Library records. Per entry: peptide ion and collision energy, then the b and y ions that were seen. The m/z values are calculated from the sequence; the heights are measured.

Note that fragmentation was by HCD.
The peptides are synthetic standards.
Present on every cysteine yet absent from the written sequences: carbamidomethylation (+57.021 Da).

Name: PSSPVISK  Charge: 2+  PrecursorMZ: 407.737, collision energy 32
717.414;1.00 y7+
630.382;0.51 y6+
581.329;0.05 b6+
543.350;0.69 y5+
468.245;0.42 b5+
446.297;0.10 y4+
369.177;0.08 b4+
347.229;0.73 y3+
315.695;0.01 y6++
272.179;0.13 y5++
272.124;0.30 b3+
234.145;0.96 y2+
185.092;0.50 b2+
147.113;0.38 y1+

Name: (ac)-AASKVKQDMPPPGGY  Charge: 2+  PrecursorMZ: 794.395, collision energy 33
1195.614;0.04 b11+
1188.572;0.02 y11+
1098.561;0.09 b10+
1089.503;0.03 y10+
1001.508;0.22 b9+
870.468;0.06 b8+
718.323;0.03 y7+
598.311;0.03 b11++
587.282;0.78 y6+
549.784;0.03 b10++
499.287;0.17 b5+
490.230;1.00 y5+
400.219;0.07 b4+
393.177;0.40 y4+
296.124;0.04 y3+
272.124;0.07 b3+
239.103;0.03 y2+
185.092;0.11 b2+
182.081;0.03 y1+

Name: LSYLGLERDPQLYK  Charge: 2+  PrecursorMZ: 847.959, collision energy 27
1548.806;0.10 b13+
1385.742;0.20 b12+
1272.658;0.15 b11+
1218.648;0.15 y10+
1048.542;0.35 y8+
1047.547;1.00 b9+
919.500;0.05 y7+
791.417;0.10 y13++
747.901;0.10 y12++
693.375;0.10 b12++
666.370;0.05 y11++
648.372;0.95 y5+
636.833;0.20 b11++
423.260;0.10 y3+
364.187;0.10 b3+
310.176;0.30 y2+
147.113;0.10 y1+

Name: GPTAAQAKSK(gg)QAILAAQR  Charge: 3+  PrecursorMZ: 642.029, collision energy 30
1199.686;0.13 y10+
1112.653;0.05 y9+
885.503;0.53 y16++
870.516;0.24 y8+
834.979;0.58 y15++
812.426;0.05 b9+
799.460;1.00 y14++
763.942;0.45 y13++
742.457;0.44 y7+
740.418;0.05 b14++
699.912;0.49 y12++
683.875;0.11 b13++
671.420;0.39 y6+
664.394;0.26 y11++
627.333;0.13 b12++
600.346;0.04 y10++
597.299;0.06 b7+
591.815;0.09 b11++
558.336;0.65 y5+
527.786;0.07 b10++
526.262;0.05 b6+
445.252;0.31 y4+
398.203;0.09 b5+
374.215;0.16 y3+
327.166;0.14 b4+
303.178;0.05 y2+
256.129;0.27 b3+
175.119;0.09 y1+
155.081;0.19 b2+

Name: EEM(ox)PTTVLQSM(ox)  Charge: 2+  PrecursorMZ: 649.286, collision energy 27
1132.519;0.34 b10+
1045.487;0.05 b9+
917.428;0.16 b8+
892.444;0.16 y8+
804.344;0.19 b7+
705.276;0.06 b6+
694.344;0.04 y6+
593.296;0.09 y5+
494.228;0.26 y4+
406.128;0.18 b3+
381.144;0.16 y3+
259.092;0.04 b2+
253.085;1.00 y2+
166.053;0.86 y1+

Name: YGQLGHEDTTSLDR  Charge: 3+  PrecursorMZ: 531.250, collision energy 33
1243.591;0.03 y11+
1130.507;0.14 y10+
1073.486;0.05 y9+
1001.432;0.02 b9+
936.427;0.31 y8+
900.385;0.02 b8+
807.384;0.25 y7+
714.839;1.00 y13++
692.357;0.18 y6+
686.329;0.06 y12++
656.315;0.02 b6+
622.299;0.48 y11++
591.310;0.20 y5+
565.757;0.40 y10++
537.247;0.32 y9++
490.262;0.32 y4+
403.230;0.09 y3+
349.151;0.16 b3+
296.158;0.01 y5++
290.146;0.07 y2+
245.635;0.02 y4++
221.092;0.20 b2+
175.119;0.28 y1+

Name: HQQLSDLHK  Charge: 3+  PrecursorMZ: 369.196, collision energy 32
712.399;0.03 y6+
709.326;0.03 b6+
599.315;0.55 y5+
512.283;0.26 y4+
507.267;0.12 b4+
397.256;0.28 y3+
394.183;1.00 b3+
300.161;0.06 y5++
297.653;0.03 b5++
284.172;0.63 y2+
266.125;0.82 b2+
256.645;0.03 y4++
199.132;0.07 y3++
197.595;0.05 b3++
147.113;0.14 y1+
142.589;0.02 y2++

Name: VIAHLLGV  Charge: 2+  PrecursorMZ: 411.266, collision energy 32
722.456;0.24 y7+
704.445;0.18 b7+
647.424;0.14 b6+
609.372;0.53 y6+
538.335;0.22 y5+
534.340;0.80 b5+
421.256;1.00 b4+
401.276;0.09 y4+
288.192;0.04 y3+
284.197;0.05 b3+
267.674;0.02 b5++
213.160;0.25 b2+
175.108;0.80 y2+
118.086;0.61 y1+

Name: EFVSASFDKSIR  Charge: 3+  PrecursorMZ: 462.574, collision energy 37
1010.527;0.23 y9+
923.495;0.21 y8+
852.457;0.83 y7+
765.425;0.50 y6+
618.357;0.97 y5+
555.301;0.04 y10++
505.767;0.40 y9++
503.330;1.00 y4+
462.251;0.25 y8++
426.732;0.65 y7++
383.216;0.35 y6++
375.235;0.52 y3+
309.682;0.09 y5++
288.203;0.09 y2+
277.118;0.08 b2+
252.169;0.05 y4++
175.119;0.36 y1+

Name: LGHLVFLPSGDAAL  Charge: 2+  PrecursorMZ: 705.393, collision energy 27
1278.684;0.09 b13+
1207.647;0.25 b12+
1136.610;0.15 b11+
1021.583;0.02 b10+
964.561;0.05 b9+
877.529;0.02 b8+
780.477;1.00 b7+
743.393;0.08 y8+
667.393;0.34 b6+
639.846;0.22 b13++
630.309;0.58 y7+
604.327;0.46 b12++
568.809;0.56 b11++
533.257;0.02 y6+
520.324;0.20 b5+
511.295;0.01 b10++
482.784;0.03 b9++
446.225;0.03 y5+
439.268;0.04 b8++
421.256;0.08 b4+
308.172;0.05 b3+
274.176;0.04 y3+
203.139;0.32 y2+
171.113;0.01 b2+
132.102;0.16 y1+

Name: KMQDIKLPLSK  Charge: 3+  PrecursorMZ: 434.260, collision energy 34
913.572;0.06 y8+
857.491;0.04 b7+
798.545;0.03 y7+
744.407;0.08 b6+
685.461;0.21 y6+
616.312;0.18 b5+
586.839;0.06 y10++
557.366;0.49 y5+
521.319;0.03 y9++
503.228;0.37 b4+
477.776;0.03 b8++
444.282;1.00 y4+
429.249;0.06 b7++
399.776;0.08 y7++
388.201;0.07 b3+
347.229;0.15 y3+
343.234;0.07 y6++
260.143;0.04 b2+
234.145;0.56 y2+
222.644;0.15 y4++
147.113;0.23 y1+

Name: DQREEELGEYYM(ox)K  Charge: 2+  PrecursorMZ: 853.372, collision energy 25
1559.632;0.05 b12+
1412.596;0.18 b11+
1249.533;0.22 b10+
1086.470;0.26 b9+
1048.466;0.03 y8+
957.427;0.04 b8+
919.423;0.04 y7+
900.406;0.09 b7+
806.339;0.07 y6+
795.859;1.00 y12++
780.320;0.02 b12++
706.802;0.03 b11++
658.279;0.04 b5+
625.270;0.05 b10++
620.275;0.11 y4+
543.739;0.05 b9++
529.237;0.01 b4+
457.212;0.11 y3+
400.194;0.02 b3+
294.148;0.16 y2+
244.093;0.01 b2+
147.113;0.07 y1+